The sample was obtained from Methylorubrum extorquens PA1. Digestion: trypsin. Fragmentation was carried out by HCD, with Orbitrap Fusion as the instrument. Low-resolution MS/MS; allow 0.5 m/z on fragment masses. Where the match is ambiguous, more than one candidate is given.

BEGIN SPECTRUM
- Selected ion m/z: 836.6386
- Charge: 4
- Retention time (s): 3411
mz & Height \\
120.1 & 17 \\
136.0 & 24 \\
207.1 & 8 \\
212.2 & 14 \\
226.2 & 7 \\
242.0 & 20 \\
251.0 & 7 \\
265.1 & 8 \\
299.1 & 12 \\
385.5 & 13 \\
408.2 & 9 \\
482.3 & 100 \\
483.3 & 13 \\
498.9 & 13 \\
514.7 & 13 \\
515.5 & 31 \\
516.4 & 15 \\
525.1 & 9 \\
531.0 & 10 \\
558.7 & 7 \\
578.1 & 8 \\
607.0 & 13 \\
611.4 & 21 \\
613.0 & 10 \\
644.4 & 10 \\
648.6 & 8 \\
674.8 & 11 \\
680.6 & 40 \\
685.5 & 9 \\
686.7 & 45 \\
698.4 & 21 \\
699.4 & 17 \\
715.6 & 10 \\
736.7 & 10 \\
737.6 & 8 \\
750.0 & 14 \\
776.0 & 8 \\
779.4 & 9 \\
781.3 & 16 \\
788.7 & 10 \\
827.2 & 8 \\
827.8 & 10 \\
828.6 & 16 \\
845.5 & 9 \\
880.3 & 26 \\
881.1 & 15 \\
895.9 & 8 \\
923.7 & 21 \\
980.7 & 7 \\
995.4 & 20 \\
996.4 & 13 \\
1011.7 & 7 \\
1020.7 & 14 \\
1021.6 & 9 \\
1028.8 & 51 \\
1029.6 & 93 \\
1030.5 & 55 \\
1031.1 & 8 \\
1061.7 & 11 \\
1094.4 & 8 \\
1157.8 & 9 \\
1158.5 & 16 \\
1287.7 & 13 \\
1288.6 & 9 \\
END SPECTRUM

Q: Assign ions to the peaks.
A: y4 (482.3); y5 +E (611.4); y6 +S (698.4); y7 +F (845.5); y9 +PS (1029.6); y9²⁺ (515.5); y17²⁺ (923.7); y18²⁺ +N (980.7); y19²⁺ +P (1028.8); y19³⁺ (686.7); b5 (525.1); b8 +GAQ (781.3); b10 +VD (995.4); b11 +Y (1158.5); b12 +E (1287.7); b12²⁺ (644.4); b14²⁺ +PN (750.0); y16²⁺ or b9 (880.3); immonium F (120.1); immonium Y (136.0); y4+i (483.3); b10+i (996.4); y9+i (1030.5); b12+i (1288.6)

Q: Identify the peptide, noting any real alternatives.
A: TDGNHGAQVDYEPNSFGGPKQDPSFSEPPLR, high

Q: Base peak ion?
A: m/z 482.3 corresponds to y4, i.e. the last 4 residues (PPLR), charge 1+.

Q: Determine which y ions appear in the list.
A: y4, y5, y6, y7, y9, y17, y18 and y19.